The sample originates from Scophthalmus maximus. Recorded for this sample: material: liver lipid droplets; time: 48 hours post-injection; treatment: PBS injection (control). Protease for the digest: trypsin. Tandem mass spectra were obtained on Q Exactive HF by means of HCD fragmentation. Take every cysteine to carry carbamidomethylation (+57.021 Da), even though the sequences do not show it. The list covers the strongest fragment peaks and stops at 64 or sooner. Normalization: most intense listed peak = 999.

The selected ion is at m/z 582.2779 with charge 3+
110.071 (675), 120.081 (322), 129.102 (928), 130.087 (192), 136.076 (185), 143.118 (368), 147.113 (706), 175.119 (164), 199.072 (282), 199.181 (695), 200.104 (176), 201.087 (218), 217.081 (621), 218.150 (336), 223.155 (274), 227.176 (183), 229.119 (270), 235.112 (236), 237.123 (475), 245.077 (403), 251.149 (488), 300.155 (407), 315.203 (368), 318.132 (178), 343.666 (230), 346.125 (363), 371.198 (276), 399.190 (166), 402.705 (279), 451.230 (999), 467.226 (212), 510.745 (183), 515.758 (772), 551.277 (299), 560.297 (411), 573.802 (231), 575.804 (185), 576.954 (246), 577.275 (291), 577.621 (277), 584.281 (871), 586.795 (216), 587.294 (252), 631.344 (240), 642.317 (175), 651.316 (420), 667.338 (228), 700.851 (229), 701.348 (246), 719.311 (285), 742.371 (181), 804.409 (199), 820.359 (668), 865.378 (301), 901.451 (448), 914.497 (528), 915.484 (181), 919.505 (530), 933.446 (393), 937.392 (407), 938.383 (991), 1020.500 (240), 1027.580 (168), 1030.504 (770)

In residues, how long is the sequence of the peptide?
The peptide has 16 residues.

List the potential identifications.
  TNEVEAAPEEAKEEAK: 99%

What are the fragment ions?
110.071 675 n/a
120.081 322 n/a
129.102 928 y1-H2O
130.087 192 y1-NH3
136.076 185 n/a
143.118 368 n/a
147.113 706 y1
175.119 164 n/a
199.072 282 b2-NH3
199.181 695 n/a
200.104 176 n/a
201.087 218 n/a
217.081 621 n/a
218.150 336 y2
223.155 274 n/a
227.176 183 n/a
229.119 270 n/a
235.112 236 n/a
237.123 475 n/a
245.077 403 n/a
251.149 488 n/a
300.155 407 internal VEA
315.203 368 n/a
318.132 178 n/a
343.666 230 n/a
346.125 363 n/a
371.198 276 n/a
399.190 166 n/a
402.705 279 y7²⁺
451.230 999 n/a
467.226 212 y8²⁺
510.745 183 n/a
515.758 772 y9²⁺
551.277 299 y10²⁺
560.297 411 n/a
573.802 231 n/a
575.804 185 n/a
576.954 246 n/a
577.275 291 n/a
577.621 277 n/a
584.281 871 n/a
586.795 216 y11²⁺
587.294 252 y5-NH3
631.344 240 n/a
642.317 175 y12-H2O²⁺
651.316 420 y12²⁺
667.338 228 n/a
700.851 229 y13²⁺
701.348 246 y13²⁺ M+1
719.311 285 n/a
742.371 181 n/a
804.409 199 y7
820.359 668 n/a
865.378 301 n/a
901.451 448 n/a
914.497 528 n/a
915.484 181 n/a
919.505 530 n/a
933.446 393 y8
937.392 407 n/a
938.383 991 n/a
1020.500 240 n/a
1027.580 168 n/a
1030.504 770 y9

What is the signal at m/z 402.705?
The peak at m/z 402.705 is y7²⁺: the last 7 residues (EAKEEAK), charge 2+.

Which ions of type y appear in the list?
y1, y2, y7, y8, y9, y10, y11, y12 and y13.